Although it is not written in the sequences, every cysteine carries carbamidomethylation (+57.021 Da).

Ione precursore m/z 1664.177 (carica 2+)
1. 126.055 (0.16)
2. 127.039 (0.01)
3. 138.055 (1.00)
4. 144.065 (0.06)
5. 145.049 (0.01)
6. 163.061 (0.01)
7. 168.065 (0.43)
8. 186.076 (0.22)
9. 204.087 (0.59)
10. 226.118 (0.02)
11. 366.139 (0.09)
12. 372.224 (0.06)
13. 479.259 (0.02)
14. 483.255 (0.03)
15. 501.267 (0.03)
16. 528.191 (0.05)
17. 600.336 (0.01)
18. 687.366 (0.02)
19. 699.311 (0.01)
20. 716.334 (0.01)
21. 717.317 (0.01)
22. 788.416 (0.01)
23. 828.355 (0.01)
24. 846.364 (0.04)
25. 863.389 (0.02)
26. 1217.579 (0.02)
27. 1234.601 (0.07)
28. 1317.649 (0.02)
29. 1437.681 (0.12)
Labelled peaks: y3 372.22, y4 501.27, y5 600.34, y6 687.37, y7 788.42, b8 863.39, y4-H2O 483.26, b7-H2O 716.33, b7-NH3 717.32, b8-NH3 846.36, oxonium HexNAc fragment 138.06, oxonium HexNAc fragment 144.07, oxonium HexNAc-2H2O 168.07, oxonium HexNAc-H2O 186.08, oxonium HexNAc 204.09, oxonium HexHexNAc 366.14, oxonium Hex2HexNAc 528.19, Y0 1234.60, Y1 1437.68, internal-PQ 226.12
Possible identities:
* FANNTSVEPQK carrying about 2093 Da of N-glycan of unsettled composition, 0.90

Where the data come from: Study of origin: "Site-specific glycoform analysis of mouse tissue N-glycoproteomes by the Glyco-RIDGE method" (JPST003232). Species of origin: Mus musculus. Recorded for this sample: material: pancreas. Digestion of the proteins employed trypsin. Spectra were acquired on LTQ Orbitrap Velos.